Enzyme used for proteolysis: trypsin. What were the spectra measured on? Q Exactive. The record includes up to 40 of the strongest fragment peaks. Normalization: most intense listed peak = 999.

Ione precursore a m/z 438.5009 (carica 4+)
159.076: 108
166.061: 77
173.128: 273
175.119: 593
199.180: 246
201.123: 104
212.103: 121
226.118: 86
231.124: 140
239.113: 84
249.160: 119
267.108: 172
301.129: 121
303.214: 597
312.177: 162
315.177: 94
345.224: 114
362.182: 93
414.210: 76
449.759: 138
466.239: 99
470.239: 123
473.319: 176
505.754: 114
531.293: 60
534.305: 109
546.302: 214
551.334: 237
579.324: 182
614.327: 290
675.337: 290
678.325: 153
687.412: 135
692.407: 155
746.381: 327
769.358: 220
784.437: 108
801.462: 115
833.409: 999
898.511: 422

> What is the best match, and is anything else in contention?
AKHEILLISAEQDKR, 0.99

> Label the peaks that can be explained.
833.409 y7+
303.214 y2+
175.119 y1+
746.381 y6+
675.337 y5+
173.128 int(IS-CO)
546.302 y4+
579.324 b5+
267.108 int(HE)
692.407 b6+
159.076 int(SA)
201.123 int(IS)
466.239 b4+
239.113 int(HE-CO)
Probable second peptide in the scan: IYHPNVDKLGR (3+, m/z 437.91): y3+ 345.224, b3+ 414.210, y4+ 473.319, y6+ 687.412, y7+ 801.462, y8+ 898.511